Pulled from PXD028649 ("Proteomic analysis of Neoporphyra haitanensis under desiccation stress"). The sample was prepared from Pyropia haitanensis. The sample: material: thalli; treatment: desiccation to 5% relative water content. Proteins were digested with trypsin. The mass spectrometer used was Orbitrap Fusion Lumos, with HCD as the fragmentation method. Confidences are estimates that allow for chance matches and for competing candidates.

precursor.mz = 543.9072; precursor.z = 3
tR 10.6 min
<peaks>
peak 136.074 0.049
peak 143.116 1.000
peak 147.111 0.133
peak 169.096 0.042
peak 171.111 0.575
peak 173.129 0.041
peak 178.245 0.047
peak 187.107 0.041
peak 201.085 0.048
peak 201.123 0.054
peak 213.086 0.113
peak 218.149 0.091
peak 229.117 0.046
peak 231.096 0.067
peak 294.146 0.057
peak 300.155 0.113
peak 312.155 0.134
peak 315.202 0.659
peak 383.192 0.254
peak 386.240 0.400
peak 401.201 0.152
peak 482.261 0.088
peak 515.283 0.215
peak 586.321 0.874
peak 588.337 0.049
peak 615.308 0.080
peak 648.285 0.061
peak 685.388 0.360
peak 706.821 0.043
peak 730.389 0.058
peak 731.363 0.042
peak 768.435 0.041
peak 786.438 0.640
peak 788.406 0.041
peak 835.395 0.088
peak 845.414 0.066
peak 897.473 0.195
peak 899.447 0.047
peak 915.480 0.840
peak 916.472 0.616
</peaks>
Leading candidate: TLRDEYGM(ox)DEDAAK
Reliability: very likely
Modified residues: oxidation on M8
Chemical formula: C66H104N18O28S
Mass error: +0.6 ppm
Share of listed intensity explained: 6%
Neutral mass: 1628.700 Da
Marked peaks: 136.074 imm Y; 147.111 y1+; 201.123 y2-NH3+; 218.149 y2+; 615.308 b5+; 648.285 y6+; 835.395 b7+